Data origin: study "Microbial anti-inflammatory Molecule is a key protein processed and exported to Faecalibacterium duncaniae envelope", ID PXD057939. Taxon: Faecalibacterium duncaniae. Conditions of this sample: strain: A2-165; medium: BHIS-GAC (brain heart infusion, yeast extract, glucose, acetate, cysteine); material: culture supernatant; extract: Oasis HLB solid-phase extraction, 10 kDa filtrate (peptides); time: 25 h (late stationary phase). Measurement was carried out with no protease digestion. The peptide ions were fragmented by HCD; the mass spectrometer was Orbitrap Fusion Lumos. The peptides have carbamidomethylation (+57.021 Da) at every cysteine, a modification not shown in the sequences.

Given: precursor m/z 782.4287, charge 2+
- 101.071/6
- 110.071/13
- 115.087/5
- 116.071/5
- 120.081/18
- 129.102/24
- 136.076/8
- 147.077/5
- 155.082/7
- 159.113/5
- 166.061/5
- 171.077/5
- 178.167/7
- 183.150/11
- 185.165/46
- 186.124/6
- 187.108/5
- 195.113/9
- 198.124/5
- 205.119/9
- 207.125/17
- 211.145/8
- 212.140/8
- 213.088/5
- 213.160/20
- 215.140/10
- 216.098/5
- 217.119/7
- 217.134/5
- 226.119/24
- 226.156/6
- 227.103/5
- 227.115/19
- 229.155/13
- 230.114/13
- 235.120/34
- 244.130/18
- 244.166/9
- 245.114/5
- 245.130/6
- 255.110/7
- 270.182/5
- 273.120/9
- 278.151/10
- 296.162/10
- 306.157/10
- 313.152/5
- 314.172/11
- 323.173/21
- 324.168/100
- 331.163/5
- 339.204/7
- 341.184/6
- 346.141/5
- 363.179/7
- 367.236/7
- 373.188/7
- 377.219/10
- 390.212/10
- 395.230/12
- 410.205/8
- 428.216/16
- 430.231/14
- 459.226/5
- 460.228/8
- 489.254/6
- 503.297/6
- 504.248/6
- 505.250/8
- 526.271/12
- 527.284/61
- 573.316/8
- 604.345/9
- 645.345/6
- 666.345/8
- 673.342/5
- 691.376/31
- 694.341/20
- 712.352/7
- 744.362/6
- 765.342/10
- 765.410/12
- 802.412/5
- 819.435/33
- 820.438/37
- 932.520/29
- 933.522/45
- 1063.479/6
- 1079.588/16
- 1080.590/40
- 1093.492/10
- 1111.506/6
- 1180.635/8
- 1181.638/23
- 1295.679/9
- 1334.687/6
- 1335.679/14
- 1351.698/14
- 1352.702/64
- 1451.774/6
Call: LVGNTFLQSTINRT [99%]
Modified residues: none
Elemental formula: C68H114N20O22
Monoisotopic mass: 1562.8417 Da
Mass error: +0.8 ppm
Bond coverage: 10 of 13
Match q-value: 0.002
Protein's organism: Faecalibacterium duncaniae
Observed mass: 1562.843 Da
Order not fixed by the main ion series: L1-V2, N12-T14
Marked peaks: imm. Q = 101.071, imm. F = 120.081, a2 = 185.165, b2 = 213.160, b3 = 270.182, y3-NH3 = 373.188, y3 = 390.212, y4 = 503.297, y5 = 604.345, y6 = 691.376, y7-NH3 = 802.412, y7 = 819.435, y8 = 932.520, y9 = 1079.588, y10 = 1180.635, y12 = 1351.698